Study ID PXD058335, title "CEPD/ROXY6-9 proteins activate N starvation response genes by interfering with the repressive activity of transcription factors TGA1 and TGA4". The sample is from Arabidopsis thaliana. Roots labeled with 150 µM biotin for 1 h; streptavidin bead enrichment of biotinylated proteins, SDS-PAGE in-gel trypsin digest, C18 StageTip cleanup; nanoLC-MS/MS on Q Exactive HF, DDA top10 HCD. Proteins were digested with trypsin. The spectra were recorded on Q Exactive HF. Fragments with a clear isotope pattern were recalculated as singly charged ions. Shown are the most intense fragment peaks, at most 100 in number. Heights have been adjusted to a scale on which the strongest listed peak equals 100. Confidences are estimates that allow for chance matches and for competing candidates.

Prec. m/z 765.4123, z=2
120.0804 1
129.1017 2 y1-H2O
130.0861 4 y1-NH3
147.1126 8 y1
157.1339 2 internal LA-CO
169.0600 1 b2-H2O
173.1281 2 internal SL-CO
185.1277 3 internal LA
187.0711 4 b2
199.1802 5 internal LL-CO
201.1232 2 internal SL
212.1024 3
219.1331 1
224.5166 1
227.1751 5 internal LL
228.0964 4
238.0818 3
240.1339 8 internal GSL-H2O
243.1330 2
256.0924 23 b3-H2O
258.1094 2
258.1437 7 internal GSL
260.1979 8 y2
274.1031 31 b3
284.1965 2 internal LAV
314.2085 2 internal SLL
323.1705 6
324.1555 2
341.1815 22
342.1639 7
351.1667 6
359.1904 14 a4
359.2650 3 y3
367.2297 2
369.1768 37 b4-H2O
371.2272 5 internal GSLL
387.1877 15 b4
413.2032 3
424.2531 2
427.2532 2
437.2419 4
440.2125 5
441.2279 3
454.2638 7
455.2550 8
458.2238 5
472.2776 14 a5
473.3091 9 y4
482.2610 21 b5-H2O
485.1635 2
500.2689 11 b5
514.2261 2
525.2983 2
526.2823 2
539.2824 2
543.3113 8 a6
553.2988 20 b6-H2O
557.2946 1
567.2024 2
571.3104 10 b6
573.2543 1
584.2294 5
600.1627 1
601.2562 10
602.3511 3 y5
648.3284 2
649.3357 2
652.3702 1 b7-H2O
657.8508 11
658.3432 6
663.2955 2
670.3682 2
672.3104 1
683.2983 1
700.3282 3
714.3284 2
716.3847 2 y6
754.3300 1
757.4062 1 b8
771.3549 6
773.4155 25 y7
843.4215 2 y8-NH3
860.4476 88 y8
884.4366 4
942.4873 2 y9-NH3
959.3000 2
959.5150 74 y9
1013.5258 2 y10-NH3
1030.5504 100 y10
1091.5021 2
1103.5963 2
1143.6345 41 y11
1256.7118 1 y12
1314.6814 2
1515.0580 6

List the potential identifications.
EGSLLAVSGNENVIK
Match confidence: 99%

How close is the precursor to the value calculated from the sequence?
The theoretical m/z is 765.4121, which gives an error of +0.2 ppm.

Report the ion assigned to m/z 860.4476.
m/z 860.4476 is assigned as y8, that is, the last 8 residues (SGNENVIK), charge 1+.

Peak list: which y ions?
y1, y2, y3, y4, y5, y6, y7, y8, y9, y10, y11 and y12.

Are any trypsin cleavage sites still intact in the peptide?
Zero missed sites.